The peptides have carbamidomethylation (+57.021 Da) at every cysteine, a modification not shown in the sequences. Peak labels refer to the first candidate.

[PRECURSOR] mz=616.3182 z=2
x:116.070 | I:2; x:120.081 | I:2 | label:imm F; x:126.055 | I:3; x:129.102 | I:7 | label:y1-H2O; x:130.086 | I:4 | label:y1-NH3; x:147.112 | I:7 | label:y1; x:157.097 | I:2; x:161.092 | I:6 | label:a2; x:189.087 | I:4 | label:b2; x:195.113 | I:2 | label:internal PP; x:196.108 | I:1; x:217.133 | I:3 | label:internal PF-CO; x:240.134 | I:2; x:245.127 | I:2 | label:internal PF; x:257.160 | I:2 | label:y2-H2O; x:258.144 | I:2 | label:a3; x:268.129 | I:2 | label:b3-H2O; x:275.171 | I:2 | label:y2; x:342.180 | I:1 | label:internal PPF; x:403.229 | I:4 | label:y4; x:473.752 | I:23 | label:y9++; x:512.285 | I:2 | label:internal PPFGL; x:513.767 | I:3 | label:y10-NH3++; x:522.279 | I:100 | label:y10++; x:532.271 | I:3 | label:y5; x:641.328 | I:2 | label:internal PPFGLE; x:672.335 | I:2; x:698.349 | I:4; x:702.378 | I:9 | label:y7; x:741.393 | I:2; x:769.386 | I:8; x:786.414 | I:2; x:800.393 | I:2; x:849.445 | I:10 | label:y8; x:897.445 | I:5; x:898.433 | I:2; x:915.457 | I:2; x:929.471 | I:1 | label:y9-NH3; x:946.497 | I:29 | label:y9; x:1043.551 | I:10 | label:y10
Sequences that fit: {"TSPPFGLEGAQK": "very strong"}
Calculated mass: 1230.6245 Da | Explained intensity: 87% | Bond coverage: 8 of 11 | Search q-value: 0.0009 | Order taken from the database: T1-S2, G6-L7, G9-A10

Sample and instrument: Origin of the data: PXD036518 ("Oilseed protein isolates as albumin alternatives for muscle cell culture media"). Experimental condition: organism: Brassica napus; material: rapeseed protein isolate; extract: alkaline extraction, acid precipitation, soluble at pH 7.2, ultrafiltration 3 kDa. The proteins were cleaved with trypsin. The spectra come from Orbitrap Exploris 480, and fragmentation was by HCD.